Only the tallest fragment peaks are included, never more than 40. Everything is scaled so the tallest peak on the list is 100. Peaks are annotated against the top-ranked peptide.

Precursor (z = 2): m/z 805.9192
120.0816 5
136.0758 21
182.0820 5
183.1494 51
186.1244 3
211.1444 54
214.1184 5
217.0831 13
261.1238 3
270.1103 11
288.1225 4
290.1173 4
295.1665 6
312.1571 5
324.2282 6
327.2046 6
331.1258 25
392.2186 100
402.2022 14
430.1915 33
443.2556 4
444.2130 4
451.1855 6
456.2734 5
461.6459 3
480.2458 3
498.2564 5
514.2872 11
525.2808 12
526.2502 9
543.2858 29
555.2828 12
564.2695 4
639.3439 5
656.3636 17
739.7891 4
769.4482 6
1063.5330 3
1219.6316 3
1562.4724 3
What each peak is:
| m/z | ion |
|---|---|
| 392.2186 | y3 |
| 211.1444 | internal PL |
| 183.1494 | internal PL-CO |
| 430.1915 | b4 |
| 331.1258 | b3 |
| 136.0758 | imm. Y |
| 656.3636 | b6 |
| 402.2022 | a4 |
| 217.0831 | b2 |
| 555.2828 | y4 |
| 270.1103 | internal DTA-H2O |
| 526.2502 | b5-NH3 |
| 451.1855 | internal DTAY |
| 295.1665 | y2 |
| 327.2046 | internal NVL |
| 769.4482 | b7 |
| 214.1184 | internal NV |
| 182.0820 | y1 |
| 288.1225 | internal DTA |
| 1219.6316 | b11 |
| 261.1238 | internal YP |
| 186.1244 | internal NV-CO |
Likeliest peptide: SENVLLIDTAYPLY - very strong
Precursor mass error: -0.1 ppm
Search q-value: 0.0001
Order taken from the database: S1-E2, D8-A10

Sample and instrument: The study covers Spodoptera frugiperda and Trichoplusia ni. Experimental condition: strain: High Five; material: cells; extract: tryptic peptides, high pH reversed-phase prefractionated; method: MaxQuant Andromeda peak list, HCD FTMS. The protein sample was treated with trypsin for digestion. Fragment m/z values are singly charged equivalents where a charge could be assigned, and as recorded otherwise.